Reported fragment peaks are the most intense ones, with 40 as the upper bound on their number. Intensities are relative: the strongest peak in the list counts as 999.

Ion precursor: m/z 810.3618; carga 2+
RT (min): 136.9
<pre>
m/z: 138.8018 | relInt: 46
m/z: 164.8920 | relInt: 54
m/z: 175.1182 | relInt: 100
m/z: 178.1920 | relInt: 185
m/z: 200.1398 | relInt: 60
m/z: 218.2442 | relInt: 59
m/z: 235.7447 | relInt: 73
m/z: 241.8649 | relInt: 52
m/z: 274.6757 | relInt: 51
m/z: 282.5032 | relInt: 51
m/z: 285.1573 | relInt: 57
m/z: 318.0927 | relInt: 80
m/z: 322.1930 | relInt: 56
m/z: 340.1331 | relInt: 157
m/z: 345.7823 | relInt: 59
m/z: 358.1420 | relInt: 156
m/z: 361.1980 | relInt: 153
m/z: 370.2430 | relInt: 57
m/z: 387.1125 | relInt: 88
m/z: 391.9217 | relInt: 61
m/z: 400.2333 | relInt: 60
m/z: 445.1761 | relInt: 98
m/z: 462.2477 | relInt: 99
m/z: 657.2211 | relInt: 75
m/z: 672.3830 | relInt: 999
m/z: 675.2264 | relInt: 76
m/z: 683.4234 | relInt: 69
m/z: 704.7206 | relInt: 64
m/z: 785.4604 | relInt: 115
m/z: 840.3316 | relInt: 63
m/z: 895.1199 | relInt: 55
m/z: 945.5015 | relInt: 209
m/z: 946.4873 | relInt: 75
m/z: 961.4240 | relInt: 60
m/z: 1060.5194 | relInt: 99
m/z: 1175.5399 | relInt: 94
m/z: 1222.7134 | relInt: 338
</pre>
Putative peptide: C[Pyro-carbamidomethyl]TLSDDC[Carbamidomethyl]IPLTWR, 70%; or another sequence or form, 30%
Measured neutral mass: 1618.709 Da
Peak annotations: y1 = 175.1182 | internal SDD = 318.0927 | b3-18 = 340.1331 | b3 = 358.1420 | y2 = 361.1980 | b4 = 445.1761 | y3 = 462.2477 | b6-18 = 657.2211 | y5 = 672.3830 | b6 = 675.2264 | y6 = 785.4604 | y7 = 945.5015 | y8 = 1060.5194 | y9 = 1175.5399

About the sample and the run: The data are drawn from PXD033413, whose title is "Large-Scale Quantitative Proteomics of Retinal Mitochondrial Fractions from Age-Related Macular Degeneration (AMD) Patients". Species sampled: Homo sapiens. Sample details: material: retinal pigment epithelium, organelle-enriched fraction; clinical group: no AMD (Minnesota Grading System stage 1). Proteins were digested with trypsin. Instrument = Orbitrap Fusion Lumos.